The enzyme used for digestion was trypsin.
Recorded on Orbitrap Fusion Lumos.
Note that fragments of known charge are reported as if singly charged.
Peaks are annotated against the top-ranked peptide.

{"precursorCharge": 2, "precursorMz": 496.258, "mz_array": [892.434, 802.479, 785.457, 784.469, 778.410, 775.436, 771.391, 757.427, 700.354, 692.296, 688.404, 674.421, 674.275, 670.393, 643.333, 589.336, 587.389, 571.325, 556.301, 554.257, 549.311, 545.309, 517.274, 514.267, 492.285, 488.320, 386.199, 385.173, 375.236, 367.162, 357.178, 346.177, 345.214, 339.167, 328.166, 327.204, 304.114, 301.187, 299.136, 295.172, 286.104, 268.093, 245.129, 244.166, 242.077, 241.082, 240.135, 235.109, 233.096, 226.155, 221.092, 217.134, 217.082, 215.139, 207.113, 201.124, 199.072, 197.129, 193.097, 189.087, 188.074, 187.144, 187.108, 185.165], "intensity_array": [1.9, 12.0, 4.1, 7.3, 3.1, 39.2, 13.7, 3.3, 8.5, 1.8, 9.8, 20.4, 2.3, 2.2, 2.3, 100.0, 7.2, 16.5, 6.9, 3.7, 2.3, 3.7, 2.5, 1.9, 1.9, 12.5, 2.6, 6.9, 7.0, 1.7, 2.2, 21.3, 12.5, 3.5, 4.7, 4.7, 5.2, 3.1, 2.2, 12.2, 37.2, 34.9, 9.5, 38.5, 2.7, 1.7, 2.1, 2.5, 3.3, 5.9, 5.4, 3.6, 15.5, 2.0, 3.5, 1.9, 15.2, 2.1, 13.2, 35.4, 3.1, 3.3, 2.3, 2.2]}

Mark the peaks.
187.108 = internal SV, 189.087 = a2, 197.129 = internal VP, 199.072 = b2-H2O, 217.082 = b2, 217.134 = internal PF-CO, 226.155 = y2-H2O, 244.166 = y2, 245.129 = internal PF, 286.104 = b3-H2O, 295.172 = y5++, 304.114 = b3, 327.204 = y3-H2O, 328.166 = internal PFT-H2O, 345.214 = y3, 346.177 = internal PFT, 385.173 = b4-H2O, 492.285 = y4, 571.325 = y5-H2O, 589.336 = y5, 670.393 = y6-H2O, 688.404 = y6, 757.427 = y7-H2O, 775.436 = y7

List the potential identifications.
{"DTSVPFTPK": "very strong"}